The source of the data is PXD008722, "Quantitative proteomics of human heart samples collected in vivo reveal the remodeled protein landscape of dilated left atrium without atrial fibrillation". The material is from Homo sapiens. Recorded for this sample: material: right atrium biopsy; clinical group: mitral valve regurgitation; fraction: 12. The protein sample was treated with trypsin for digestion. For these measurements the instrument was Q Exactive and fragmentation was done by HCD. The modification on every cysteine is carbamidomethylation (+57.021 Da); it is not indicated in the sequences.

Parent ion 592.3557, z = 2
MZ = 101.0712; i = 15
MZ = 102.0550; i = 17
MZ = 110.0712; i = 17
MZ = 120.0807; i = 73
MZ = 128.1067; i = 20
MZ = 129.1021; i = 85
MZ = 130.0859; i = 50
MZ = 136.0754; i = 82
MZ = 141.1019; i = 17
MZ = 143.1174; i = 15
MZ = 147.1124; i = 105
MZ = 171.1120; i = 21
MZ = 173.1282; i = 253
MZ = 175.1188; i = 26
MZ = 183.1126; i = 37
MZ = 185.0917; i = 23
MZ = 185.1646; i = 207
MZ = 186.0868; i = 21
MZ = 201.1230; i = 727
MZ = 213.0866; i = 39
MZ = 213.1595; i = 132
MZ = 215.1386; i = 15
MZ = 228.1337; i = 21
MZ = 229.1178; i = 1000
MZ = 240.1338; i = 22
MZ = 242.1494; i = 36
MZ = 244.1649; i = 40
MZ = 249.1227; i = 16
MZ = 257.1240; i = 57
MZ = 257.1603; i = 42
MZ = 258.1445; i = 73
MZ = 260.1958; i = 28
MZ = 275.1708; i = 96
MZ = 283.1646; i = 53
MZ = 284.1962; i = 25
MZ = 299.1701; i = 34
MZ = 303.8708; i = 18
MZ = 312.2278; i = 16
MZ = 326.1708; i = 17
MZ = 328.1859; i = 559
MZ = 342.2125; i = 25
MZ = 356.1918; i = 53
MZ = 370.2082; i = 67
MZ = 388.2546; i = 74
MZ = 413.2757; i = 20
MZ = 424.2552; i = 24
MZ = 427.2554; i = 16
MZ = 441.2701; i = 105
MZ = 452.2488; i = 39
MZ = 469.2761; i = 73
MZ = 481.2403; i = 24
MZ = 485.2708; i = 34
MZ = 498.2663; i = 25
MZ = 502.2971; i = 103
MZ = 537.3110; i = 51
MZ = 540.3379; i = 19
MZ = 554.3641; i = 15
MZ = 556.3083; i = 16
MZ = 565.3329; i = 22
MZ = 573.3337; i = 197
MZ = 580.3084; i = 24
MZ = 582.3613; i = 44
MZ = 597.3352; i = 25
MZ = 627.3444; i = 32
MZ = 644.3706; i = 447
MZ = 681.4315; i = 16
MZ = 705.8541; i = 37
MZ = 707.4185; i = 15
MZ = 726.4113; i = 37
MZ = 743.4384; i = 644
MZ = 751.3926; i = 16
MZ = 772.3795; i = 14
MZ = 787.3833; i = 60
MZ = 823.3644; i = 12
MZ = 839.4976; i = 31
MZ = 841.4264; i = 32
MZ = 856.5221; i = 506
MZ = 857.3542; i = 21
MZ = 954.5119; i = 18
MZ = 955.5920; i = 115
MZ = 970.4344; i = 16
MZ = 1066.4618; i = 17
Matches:
1. DLVIVAANLQK (99%)
Modifications: none; Theoretical neutral mass: 1182.6972 Da; Cleavages seen: 9 of 10; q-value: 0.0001; From protein: Serine/threonine-protein kinase OSR1 (OXSR1, O95747); Order taken from the database: D1-L2
Assignments:
immonium Q	101.0712
y1-H2O	129.1021
y1-NH3	130.0859
internal VA-CO	143.1174
y1	147.1124
internal VA	171.1120
internal LV-CO	185.1646
internal AN	186.0868
a2	201.1230
internal LV	213.1595
internal NL	228.1337
b2	229.1178
internal LQ	242.1494
internal AAN	257.1240
y2-H2O	257.1603
y2-NH3	258.1445
y2	275.1708
internal IVA	284.1962
internal ANL	299.1701
internal VIV	312.2278
b3	328.1859
internal NLQ	356.1918
internal AANL	370.2082
y3	388.2546
a4	413.2757
b4	441.2701
y4-NH3	485.2708
y4	502.2971
b5	540.3379
y5-NH3	556.3083
y5	573.3337
y6-NH3	627.3444
y6	644.3706
y7-NH3	726.4113
y7	743.4384
y8-NH3	839.4976
y8	856.5221
y9	955.5920